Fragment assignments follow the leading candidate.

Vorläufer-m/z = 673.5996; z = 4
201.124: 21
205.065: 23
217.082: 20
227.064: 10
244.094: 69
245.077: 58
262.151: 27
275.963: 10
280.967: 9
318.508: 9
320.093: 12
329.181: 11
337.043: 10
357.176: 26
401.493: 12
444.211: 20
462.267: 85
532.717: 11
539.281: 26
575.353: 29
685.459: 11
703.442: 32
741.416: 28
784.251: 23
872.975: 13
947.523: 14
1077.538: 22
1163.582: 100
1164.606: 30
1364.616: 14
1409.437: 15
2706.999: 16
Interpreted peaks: 262.151 y2 +SR | 462.267 y4 +TV | 575.353 y5 +L | 703.442 y6 +K | 947.523 y8 +ED | 1163.582 y10 +SE | 201.124 b2 +SL | 329.181 b3 +Q | 444.211 b4 +D | 741.416 b7 +IIA | 539.281 b5-18 | 205.065 internal GM(+15.99) | 217.082 internal SE | 227.064 internal DE-18 | 244.094 internal QD | 245.077 internal DE | 320.093 internal GM(+15.99)D | 357.176 internal LQD
Best hit: SLQDIIAILGM(+15.99)DELSEEDKLTVSR [90%]
Mods: oxidation on M11; Monoisotopic mass: 2690.3684 Da; Precursor mass error: +0.3 ppm; Share of listed intensity explained: 75%; Source protein: ATP synthase F(1) complex catalytic subunit beta, mitochondrial (Atp5f1b, P56480); Location: 433-456; Organism: Mus musculus; Measured neutral mass: 2690.369 Da

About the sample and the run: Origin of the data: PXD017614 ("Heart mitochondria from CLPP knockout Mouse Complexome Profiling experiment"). The biological source of the sample is Mus musculus. Recorded for this sample: material: heart mitochondria; extract: digitonin, BN-PAGE gel slices. Proteins were proteolysed with trypsin. Measurements were performed with Q Exactive as the instrument. Where isotope peaks gave a fragment's charge, it was converted to its singly charged m/z.